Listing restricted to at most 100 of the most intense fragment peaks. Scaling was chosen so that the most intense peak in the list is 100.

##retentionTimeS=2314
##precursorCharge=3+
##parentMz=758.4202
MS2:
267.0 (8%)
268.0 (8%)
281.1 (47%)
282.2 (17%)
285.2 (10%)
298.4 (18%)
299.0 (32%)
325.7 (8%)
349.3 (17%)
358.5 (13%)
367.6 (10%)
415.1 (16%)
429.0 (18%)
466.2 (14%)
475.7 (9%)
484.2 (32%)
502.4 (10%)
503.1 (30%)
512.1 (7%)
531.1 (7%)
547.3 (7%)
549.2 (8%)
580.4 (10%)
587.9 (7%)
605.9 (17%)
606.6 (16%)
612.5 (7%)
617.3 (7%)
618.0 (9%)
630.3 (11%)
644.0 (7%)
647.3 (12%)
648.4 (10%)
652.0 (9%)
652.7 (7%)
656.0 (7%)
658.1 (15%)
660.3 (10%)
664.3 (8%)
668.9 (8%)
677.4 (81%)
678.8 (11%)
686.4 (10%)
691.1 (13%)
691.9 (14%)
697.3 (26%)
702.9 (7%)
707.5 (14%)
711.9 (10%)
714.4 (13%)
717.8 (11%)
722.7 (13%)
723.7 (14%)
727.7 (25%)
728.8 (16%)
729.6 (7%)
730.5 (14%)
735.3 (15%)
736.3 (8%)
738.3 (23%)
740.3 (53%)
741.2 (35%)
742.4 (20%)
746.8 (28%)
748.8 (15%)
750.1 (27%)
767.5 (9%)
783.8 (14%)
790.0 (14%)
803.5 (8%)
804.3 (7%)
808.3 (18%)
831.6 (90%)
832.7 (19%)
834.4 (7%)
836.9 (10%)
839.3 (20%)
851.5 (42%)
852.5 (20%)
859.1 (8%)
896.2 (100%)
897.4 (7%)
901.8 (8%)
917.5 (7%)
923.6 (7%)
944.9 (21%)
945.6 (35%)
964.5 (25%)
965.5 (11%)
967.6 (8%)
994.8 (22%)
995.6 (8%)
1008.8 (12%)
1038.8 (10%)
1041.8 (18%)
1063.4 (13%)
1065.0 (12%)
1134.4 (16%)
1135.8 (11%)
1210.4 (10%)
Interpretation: SPTVVKGVAGGSVAVLC[Propionamide]PYNRK, probability 0.75
Fragment annotation: 268.0 b3-H2O, 285.2 y2-H2O, 466.2 b5-H2O, 484.2 b5, 580.4 y4, 605.9 b14 2+, 612.5 b6, 617.3 y10 2+, 677.4 y5, 702.9 b16-H2O 2+, 711.9 b16 2+, 717.8 y13 2+, 831.6 y16 2+, 834.4 y6-NH3, 851.5 y6, 852.5 y6 13C, 944.9 y18 2+, 964.5 y7, 965.5 y7 13C, 994.8 y19 2+, 1063.4 y8, 1134.4 y9

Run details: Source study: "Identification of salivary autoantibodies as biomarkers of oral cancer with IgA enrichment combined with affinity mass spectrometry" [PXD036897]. Taxon: Homo sapiens. The sample: run type: fraction series; strain: OECM-1 and SCC4 cell lysate (mixed); material: antigens immunoprecipitated with salivary IgA; treatment: pull-down with pooled salivary IgA (peptide M beads); extract: SDS-PAGE in-gel tryptic digest; fraction: gel slice 04. The enzyme used for digestion was trypsin. Run on LTQ Orbitrap XL, fragmented with CID. Fragment m/z values are accurate only to about 0.5.